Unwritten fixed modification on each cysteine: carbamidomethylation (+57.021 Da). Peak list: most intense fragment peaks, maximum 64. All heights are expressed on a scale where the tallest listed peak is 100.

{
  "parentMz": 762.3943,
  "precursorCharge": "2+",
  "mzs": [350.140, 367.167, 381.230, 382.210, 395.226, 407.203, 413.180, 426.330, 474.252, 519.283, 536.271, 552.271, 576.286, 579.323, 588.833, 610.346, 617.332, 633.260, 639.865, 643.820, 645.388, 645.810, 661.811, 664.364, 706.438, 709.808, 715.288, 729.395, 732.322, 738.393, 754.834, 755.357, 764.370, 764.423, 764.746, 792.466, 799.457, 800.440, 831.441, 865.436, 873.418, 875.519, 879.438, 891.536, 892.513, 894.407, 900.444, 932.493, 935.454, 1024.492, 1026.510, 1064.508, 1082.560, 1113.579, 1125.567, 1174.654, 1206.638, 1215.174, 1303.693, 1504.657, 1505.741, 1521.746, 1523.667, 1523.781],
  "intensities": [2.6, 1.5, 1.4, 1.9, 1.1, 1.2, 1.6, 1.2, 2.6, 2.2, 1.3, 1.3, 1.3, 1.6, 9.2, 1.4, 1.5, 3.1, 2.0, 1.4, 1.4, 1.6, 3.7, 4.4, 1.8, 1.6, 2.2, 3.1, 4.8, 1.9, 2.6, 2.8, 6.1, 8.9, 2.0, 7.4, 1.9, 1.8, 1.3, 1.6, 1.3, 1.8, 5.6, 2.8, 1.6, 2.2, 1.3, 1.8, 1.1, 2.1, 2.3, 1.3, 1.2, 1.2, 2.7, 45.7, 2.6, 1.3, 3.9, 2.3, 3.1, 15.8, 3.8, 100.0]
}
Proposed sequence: YGEPGEVFINKGK[+86.0368]
Posterior probability: 0.25
Alternatives: YGEPGEVFINK[+86.0368]GK (confidence 0.15)
Too few site-determining ions to place the modification firmly.
Explained peaks, taking the likeliest candidate: 350.14: b3 | 579.32: y10-NH3++ | 633.26: b6 | 645.39: y5 | 732.32: b7 | 792.47: y6 | 891.54: y7 | 1174.65: y10 | 1303.69: y11 | 1523.78: precursor

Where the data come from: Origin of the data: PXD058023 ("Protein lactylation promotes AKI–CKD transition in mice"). The biological source of the sample is Mus musculus. Sample details: material: kidney. The digest was prepared with trypsin. MS used: timsTOF Pro. Where isotope peaks gave a fragment's charge, it was converted to its singly charged m/z.